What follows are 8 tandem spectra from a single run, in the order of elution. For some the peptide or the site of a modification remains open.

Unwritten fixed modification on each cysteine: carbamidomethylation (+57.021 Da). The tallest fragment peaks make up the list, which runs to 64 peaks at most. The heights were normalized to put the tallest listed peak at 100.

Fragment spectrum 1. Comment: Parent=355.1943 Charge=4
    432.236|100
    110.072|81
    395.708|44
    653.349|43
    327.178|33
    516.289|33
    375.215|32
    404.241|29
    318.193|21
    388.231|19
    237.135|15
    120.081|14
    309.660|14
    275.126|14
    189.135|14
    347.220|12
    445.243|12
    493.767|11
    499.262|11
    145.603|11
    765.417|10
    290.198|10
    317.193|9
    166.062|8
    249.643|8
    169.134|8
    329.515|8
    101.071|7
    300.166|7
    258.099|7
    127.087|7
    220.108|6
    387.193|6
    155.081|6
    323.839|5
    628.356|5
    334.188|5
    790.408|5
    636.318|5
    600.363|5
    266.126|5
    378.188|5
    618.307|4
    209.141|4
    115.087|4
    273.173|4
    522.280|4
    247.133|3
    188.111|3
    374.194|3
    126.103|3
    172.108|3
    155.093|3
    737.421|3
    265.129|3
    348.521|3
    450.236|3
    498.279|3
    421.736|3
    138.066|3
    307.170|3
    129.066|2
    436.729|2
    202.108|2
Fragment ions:
mz,ion
101.07,immonium Q
110.07,immonium H
120.08,immonium F
127.09,int GP-CO
155.08,int GP
172.11,y1-NH3
188.11,b3++
189.14,y1
209.14,int VH-CO
237.14,int VH
247.13,int HH-CO
266.13,int HQ
275.13,int HH
290.20,a2
300.17,y2-NH3
317.19,y2
318.19,b2
327.18,y5++
329.52,y8+++
334.19,int PVH
347.22,a3
348.52,y9+++
374.19,int VHH
375.22,b3
387.19,y6-NH3++
388.23,y3
395.71,y6++
404.24,a4
432.24,b4
436.73,y7-NH3++
445.24,y7++
493.77,y8++
498.28,y4-H2O
499.26,y4-NH3
516.29,y4
522.28,y9++
600.36,a6
628.36,b6
636.32,y5-NH3
653.35,y5
737.42,a7
765.42,b7
790.41,y6
Proposed peptide: R[Methyl]FGGPVHHQAQR[Methyl]
How sure: probable, 90%
Modified residues: methylation on R1 and methylation on R12
Elemental formula: C62H96N24O15
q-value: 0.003

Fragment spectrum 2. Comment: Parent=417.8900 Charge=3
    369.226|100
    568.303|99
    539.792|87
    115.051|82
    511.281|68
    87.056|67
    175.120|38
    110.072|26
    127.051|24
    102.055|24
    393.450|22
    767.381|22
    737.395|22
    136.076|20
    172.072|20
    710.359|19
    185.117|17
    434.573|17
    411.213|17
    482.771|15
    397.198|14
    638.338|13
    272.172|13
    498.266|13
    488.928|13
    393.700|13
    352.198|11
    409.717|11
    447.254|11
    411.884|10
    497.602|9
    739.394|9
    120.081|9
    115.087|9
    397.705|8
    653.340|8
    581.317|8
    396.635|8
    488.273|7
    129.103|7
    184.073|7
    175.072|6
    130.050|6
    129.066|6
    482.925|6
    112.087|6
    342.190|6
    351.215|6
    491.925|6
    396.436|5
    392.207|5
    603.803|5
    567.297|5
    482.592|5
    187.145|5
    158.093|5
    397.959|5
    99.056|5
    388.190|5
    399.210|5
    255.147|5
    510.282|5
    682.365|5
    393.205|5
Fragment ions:
mz,ion
87.06,a2
102.06,immonium E
112.09,immonium R-NH3
115.05,b2
129.07,int GA
158.09,y1-NH3
172.07,b3
175.12,y1
185.12,y3++
255.15,y2-NH3
272.17,y2
342.19,int GGAR
351.22,y3-H2O
352.20,y3-NH3
369.23,y3
411.21,precursor-H2O+++
447.25,y8++
482.77,y9++
498.27,y4
511.28,y10++
539.79,y11++
568.30,y12++
737.40,y7
Proposed peptide: GGGGGARPAAEPPR at M+2
How sure: probable, 90%
Modified residues: none
Elemental formula: C51H84N20O17
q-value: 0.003

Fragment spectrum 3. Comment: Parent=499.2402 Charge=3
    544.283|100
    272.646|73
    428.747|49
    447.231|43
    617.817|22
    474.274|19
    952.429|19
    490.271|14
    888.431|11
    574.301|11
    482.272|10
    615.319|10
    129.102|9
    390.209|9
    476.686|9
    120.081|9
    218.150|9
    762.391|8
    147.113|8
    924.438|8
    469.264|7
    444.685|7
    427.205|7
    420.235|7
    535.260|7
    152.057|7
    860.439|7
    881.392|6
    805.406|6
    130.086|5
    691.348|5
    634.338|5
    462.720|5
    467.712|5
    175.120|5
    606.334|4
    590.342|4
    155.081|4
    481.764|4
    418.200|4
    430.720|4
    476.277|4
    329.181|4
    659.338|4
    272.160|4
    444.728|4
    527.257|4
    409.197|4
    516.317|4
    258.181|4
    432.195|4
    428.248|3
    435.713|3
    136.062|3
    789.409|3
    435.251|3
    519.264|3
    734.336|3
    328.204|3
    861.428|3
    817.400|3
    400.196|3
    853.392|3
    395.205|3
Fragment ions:
mz,ion
120.08,immonium F
155.08,int PG
175.12,y1
272.65,y6++
390.21,y4
432.20,b9-H2O++
447.23,y5
467.71,b10-H2O++
527.26,y6-NH3
544.28,y6
574.30,y12++
615.32,y7
617.82,y13++
762.39,y8
817.40,b9-CH4SO
853.39,a9
881.39,b9
888.43,y10-H2O
924.44,a10
952.43,b10
Proposed peptide: GGM[Oxidation]SGR[Dimethyl]GSFAPGGASR
How sure: probable, 85%
Modified residues: oxidation on M3 and dimethylation on R6
Elemental formula: C60H98N22O21S
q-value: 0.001

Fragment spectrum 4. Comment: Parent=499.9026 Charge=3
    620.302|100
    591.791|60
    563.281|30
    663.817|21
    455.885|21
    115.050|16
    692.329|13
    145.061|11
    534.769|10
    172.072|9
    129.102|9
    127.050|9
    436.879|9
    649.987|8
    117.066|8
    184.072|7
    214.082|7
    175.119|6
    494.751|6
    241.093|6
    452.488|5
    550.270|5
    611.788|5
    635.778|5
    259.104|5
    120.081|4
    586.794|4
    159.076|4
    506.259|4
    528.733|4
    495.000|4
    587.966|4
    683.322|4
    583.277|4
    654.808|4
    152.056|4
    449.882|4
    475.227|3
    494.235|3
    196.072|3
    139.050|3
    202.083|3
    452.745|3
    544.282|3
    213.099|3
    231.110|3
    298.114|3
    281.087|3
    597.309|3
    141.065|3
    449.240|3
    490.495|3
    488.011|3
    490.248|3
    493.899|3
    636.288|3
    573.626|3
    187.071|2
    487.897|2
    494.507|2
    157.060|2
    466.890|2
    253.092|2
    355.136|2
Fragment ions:
mz,ion
115.05,b2
117.07,int GS-CO
120.08,immonium F
127.05,int GS-H2O
145.06,int GS
172.07,b3
175.12,y1
184.07,int GGS-H2O
202.08,int GGS
231.11,a4
241.09,b4-H2O
259.10,b4
298.11,b5-H2O
355.14,b6-H2O
449.24,y7++
493.90,precursor-H2O+++
494.24,precursor-H2O+++ 13C
506.26,y8++
534.77,y9++
550.27,y5
563.28,y10++
583.28,y11-NH3++
591.79,y11++
611.79,y12-NH3++
620.30,y12++
654.81,y13-H2O++
663.82,y13++
683.32,y14-H2O++
692.33,y14++
Proposed peptide: GGGSGGGGNYR[Dimethyl]GGFNR
How sure: probable, 85%
Modified residues: dimethylation on R11
Elemental formula: C61H92N24O21
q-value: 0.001

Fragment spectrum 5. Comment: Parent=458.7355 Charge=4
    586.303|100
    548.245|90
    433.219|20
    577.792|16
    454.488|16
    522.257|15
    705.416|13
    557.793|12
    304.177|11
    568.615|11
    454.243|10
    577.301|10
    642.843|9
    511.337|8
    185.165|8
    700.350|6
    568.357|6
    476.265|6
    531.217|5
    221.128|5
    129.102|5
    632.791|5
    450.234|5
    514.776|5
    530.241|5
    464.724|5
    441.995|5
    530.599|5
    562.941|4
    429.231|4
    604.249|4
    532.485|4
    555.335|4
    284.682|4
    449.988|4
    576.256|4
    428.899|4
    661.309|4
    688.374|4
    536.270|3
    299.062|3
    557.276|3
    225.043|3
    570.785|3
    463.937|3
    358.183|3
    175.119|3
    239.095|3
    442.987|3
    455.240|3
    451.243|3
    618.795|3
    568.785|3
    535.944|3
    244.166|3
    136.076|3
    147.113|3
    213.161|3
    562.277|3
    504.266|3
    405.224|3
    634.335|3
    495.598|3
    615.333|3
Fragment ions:
mz,ion
129.10,y1-H2O
147.11,y1
244.17,y2
284.68,y5++
304.18,b2
405.22,a3
428.90,y11+++
429.23,y11+++ 13C
433.22,b3
454.24,int EGPR[Methyl]
511.34,y4
530.24,b4-H2O
531.22,b4-NH3
548.25,b4
557.79,y9++
568.36,y5
577.30,y10-H2O++
577.79,y10-NH3++
586.30,y10++
632.79,b10++
634.34,y11-NH3++
642.84,y11++
Proposed peptide: RFEDLGSR[Methyl]CEGPR[Methyl]PK
How sure: probable, 85%
Modified residues: methylation on R8 and methylation on R13
Elemental formula: C77H126N26O24S
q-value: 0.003

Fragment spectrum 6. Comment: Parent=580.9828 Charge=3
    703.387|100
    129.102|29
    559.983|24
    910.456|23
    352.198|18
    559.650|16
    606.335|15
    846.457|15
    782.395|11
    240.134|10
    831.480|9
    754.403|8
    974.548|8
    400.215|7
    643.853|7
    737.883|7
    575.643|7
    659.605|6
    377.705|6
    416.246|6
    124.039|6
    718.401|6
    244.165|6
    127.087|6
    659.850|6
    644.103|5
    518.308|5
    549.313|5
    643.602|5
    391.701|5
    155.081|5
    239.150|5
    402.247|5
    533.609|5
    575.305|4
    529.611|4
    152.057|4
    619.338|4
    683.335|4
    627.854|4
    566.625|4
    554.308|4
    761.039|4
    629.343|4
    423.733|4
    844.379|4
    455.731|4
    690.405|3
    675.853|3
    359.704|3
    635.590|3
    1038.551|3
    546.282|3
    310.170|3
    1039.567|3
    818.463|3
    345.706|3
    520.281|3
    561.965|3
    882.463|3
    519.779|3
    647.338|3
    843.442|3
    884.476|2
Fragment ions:
mz,ion
127.09,a2
155.08,b2
352.20,y7++
391.70,b8++
402.25,y4
416.25,y8++
455.73,b9++
519.78,b10++
520.28,b10++ 13C
549.31,y5
559.65,precursor-CH4SO+++
559.98,precursor-CH4SO+++ 13C
575.31,precursor-NH3+++
575.64,precursor-NH3+++ 13C
606.34,y6
683.34,b7
703.39,y7
718.40,b8-CH4SO
754.40,a8
782.40,b8
831.48,y8
846.46,b9-CH4SO
882.46,a9
910.46,b9
974.55,b10-CH4SO
1038.55,b10
Proposed peptide: GPPR[Methyl]GGM[Oxidation]VQKPGFGVGR[Methyl]
How sure: likely, 80%

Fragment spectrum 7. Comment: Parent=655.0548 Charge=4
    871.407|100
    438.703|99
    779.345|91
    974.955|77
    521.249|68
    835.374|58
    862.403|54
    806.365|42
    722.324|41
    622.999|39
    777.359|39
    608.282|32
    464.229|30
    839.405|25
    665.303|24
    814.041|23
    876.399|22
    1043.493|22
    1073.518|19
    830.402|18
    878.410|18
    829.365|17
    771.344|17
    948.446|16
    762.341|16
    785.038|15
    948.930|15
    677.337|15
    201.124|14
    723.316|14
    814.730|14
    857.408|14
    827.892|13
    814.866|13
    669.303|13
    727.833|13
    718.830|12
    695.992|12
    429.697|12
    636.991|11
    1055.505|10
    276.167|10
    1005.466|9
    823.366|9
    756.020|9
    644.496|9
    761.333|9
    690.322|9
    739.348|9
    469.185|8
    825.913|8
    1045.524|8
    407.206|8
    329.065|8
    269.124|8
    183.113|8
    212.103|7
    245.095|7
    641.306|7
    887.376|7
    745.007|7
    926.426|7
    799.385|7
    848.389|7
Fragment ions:
mz,ion
183.11,b2-H2O
201.12,b2
212.10,int PGG
245.10,int PM[Oxidation]
269.12,int PGGG
276.17,y2
407.21,y3
429.70,y10-H2O++
438.70,y10++
464.23,y4
469.19,int SPM[Oxidation]H
521.25,y5
608.28,y6
641.31,a6
665.30,y7
669.30,b6
695.99,y23+++
722.32,y8
745.01,y24+++
761.33,y9-H2O
777.36,y25+++
779.35,y9
799.39,b16++
806.37,y26+++
827.89,b17++
835.37,y27+++
862.40,b18-H2O++
871.41,b18++
876.40,y10
926.43,y21++
948.45,b20++
974.96,y22++
1005.47,b22++
1043.49,y23++
Proposed peptide: ISSPM[Oxidation]HPSAGGQR[Methyl]GGFGSPGGGSGGMSR[Methyl]
How sure: likely, 65%

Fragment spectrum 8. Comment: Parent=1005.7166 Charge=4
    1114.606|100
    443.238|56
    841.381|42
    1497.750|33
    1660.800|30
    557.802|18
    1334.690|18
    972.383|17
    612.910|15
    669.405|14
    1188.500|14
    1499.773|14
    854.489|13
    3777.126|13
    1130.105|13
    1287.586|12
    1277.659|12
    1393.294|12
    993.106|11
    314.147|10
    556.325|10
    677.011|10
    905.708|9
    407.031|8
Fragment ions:
mz,ion
314.15,b5
443.24,y4
556.33,y5
557.80,y10++
669.41,y6
841.38,b10
854.49,y8
1114.61,y10
1277.66,y11
1287.59,b14
1334.69,y12
1497.75,y13
1660.80,y14
Proposed peptide: GGGAAEAAQQPSYVYSCDPYTLAYYGYPYNALIGPNR at M+2
How sure: probable, 90%
Modified residues: only the fixed ones
Elemental formula: C182H257N45O57S
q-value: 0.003

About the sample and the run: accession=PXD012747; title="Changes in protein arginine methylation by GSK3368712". Species sampled: Homo sapiens. Protease used: trypsin. Precursor fragmentation: HCD.